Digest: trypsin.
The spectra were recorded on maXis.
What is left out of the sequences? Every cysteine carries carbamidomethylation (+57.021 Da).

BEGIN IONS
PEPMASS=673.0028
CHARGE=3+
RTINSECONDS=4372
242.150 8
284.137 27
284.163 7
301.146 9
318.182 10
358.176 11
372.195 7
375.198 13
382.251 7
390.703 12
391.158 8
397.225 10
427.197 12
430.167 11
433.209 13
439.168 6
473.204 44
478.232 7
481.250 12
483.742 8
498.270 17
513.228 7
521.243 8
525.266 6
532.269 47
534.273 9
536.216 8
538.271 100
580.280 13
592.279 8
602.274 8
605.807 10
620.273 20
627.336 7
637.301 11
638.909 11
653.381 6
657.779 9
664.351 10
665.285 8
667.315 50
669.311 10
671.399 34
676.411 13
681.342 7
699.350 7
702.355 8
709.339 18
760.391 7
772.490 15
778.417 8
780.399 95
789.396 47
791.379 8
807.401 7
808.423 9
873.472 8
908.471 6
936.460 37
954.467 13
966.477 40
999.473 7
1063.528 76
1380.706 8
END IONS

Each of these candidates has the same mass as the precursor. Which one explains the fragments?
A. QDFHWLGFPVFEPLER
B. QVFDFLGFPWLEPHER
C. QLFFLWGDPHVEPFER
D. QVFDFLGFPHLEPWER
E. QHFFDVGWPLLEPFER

Answer: B, QVFDFLGFPWLEPHER.

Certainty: high, 99%
What each peak is: y4 = 538.271, y5 = 667.315, y6 = 780.399, y6^2 = 390.703, y7 = 966.477, y7^2 = 483.742, y8 = 1063.528, y8^2 = 532.269, y9^2 = 605.807, y11 = 1380.706, b3 = 375.198, b5 = 637.301, b7 = 807.401, b8 = 954.467, y4-17 = 521.243, b3-17 = 358.176, b4-17 = 473.204, b5-17 = 620.273, b7-18 = 789.396, b8-18 = 936.460, int. PW = 284.137, int. FLG = 318.182, int. PWL = 397.225, int. DFLG = 433.209